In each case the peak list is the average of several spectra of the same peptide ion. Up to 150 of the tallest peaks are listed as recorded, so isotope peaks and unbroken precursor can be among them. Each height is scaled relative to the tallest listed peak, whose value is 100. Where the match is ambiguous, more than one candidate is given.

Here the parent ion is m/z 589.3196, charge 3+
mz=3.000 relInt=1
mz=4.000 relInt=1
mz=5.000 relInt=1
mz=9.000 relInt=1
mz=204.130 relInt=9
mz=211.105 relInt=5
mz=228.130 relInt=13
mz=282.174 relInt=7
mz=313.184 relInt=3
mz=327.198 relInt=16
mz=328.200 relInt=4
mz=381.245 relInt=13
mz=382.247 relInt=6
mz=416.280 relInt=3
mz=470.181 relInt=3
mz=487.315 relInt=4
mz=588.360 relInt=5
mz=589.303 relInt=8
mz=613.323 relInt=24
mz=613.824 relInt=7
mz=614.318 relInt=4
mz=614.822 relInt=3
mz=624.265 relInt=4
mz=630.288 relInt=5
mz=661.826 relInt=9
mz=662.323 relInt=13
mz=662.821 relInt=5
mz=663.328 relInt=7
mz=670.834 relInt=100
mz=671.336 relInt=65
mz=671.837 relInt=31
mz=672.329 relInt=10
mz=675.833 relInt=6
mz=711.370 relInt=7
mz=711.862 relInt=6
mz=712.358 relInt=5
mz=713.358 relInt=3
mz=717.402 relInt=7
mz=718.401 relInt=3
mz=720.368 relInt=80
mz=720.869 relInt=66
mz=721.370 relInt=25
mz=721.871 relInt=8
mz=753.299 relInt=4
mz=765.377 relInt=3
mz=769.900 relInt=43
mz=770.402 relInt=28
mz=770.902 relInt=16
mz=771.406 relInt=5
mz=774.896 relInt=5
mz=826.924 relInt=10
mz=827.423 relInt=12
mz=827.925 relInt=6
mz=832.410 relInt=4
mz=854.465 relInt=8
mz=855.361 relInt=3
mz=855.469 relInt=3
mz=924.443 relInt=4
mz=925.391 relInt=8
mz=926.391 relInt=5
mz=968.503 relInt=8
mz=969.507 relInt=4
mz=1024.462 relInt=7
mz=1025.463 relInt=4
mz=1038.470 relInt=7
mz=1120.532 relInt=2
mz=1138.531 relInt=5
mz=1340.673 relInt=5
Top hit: LNVVN[Deamidated]GSINHETAIVGK (very strong, 99%)
Mods: deamidation on N5
Molecular formula: C76H128N22O26
Theoretical neutral mass: 1764.9370 Da
Matched intensity: 87%
Bonds covered: 11 of 16
Ions assigned:
ion	m/z
y2	204.130
y4	416.280
y5	487.315
y7	717.402
y8	854.465
y9	968.503
y12(2+)	613.323
y13	1340.673
y13(2+)	670.834
y14(2+)	720.368
y15(2+)	769.900
y16(2+)	826.924
b2	228.130
b3	327.198
b13(2+)	675.833
y13-H2O(2+)	661.826
y13-NH3(2+)	662.323
y14-H2O(2+)	711.370
y14-NH3(2+)	711.862
b2-NH3	211.105
parent(3+)	589.303
int(NVV)	313.184
b3 M+1	328.200
y12(2+) M+1	613.824
y12(2+) M+2	614.318
y12(2+) M+3	614.822
y13-NH3(2+) M+1	662.821
y13-NH3(2+) M+2	663.328
y13(2+) M+1	671.336
y13(2+) M+2	671.837
y13(2+) M+3	672.329
y14-NH3(2+) M+1	712.358
y7 M+1	718.401
y14(2+) M+1	720.869
y14(2+) M+2	721.370
y14(2+) M+3	721.871
y15(2+) M+1	770.402
y15(2+) M+2	770.902
y15(2+) M+3	771.406
y16(2+) M+1	827.423
y16(2+) M+2	827.925
y8 M+1	855.469
y9 M+1	969.507

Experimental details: Derived from Zea mays. Fragmentation was done with CID.